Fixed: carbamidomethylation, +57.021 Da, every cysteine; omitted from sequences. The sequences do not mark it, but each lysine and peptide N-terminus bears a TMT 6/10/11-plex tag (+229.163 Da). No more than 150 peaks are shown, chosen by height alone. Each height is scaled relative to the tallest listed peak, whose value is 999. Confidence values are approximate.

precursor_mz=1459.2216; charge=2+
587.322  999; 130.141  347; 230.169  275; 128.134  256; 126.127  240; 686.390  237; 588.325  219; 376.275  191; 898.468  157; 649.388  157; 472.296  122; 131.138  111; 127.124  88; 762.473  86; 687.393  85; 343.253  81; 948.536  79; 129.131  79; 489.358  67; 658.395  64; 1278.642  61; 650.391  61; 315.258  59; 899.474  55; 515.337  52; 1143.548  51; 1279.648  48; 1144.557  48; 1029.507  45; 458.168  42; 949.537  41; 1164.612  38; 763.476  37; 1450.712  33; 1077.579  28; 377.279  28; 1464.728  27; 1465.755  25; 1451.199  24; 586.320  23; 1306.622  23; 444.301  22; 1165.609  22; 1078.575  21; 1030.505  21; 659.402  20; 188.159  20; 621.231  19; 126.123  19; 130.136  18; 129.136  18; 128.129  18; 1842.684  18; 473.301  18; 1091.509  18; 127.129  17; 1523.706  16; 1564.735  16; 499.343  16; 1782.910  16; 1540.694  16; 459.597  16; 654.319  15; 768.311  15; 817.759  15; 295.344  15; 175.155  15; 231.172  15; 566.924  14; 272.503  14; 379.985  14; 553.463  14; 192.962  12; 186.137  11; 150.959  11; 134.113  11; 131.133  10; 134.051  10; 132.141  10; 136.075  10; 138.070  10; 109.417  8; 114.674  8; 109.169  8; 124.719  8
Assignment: LEDVPDMNYFSVNSEGEICIK
ID confidence: 0.99
Other possibilities: -
Mods: only the fixed ones | Chemical formula: C122[13C]8H203N27[15N]2O42S2 | Error: -0.2 ppm | Share of listed intensity explained: 90% | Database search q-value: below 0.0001 | Order not fixed by the main ion series: P5-D6, F10-V12, G16-E17
Interpreted peaks:
  376.28 y1
  489.36 y2
  649.39 y3
  762.47 y4
  948.54 y6
  1077.58 y7
  1164.61 y8
  1278.64 y9
  343.25 b1
  472.30 b2
  587.32 b3
  686.39 b4
  898.47 b6
  1029.51 b7
  1143.55 b8
  1306.62 b9
  315.26 a1
  444.30 a2
  658.40 a4
  1450.71 p-NH3^2+
  458.17 internal PDMN
  621.23 internal PDMNY
  136.08 immonium Y
  230.17 tag ion
  126.12 reporter ion
  126.13 reporter ion
  127.12 reporter ion
  127.13 reporter ion
  128.13 reporter ion
  128.13 reporter ion
  129.13 reporter ion
  129.14 reporter ion
  130.14 reporter ion
  130.14 reporter ion
  131.13 reporter ion
  131.14 reporter ion
  132.14 reporter ion M+1
  231.17 tag ion M+1
  377.28 y1 M+1
  473.30 b2 M+1
  588.33 b3 M+1
  650.39 y3 M+1
  659.40 a4 M+1
  687.39 b4 M+1
  763.48 y4 M+1
  899.47 b6 M+1
  949.54 y6 M+1
  1030.51 b7 M+1
  1078.58 y7 M+1
  1144.56 b8 M+1
  1165.61 y8 M+1
  1279.65 y9 M+1

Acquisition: Organism of origin: Felis catus. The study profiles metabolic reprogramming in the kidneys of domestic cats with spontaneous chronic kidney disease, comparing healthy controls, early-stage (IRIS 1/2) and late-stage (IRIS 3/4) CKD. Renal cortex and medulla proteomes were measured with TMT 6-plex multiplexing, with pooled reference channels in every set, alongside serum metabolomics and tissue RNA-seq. The sample: material: kidney cortex. The digestion used trypsin. These spectra were measured on Orbitrap Fusion Lumos.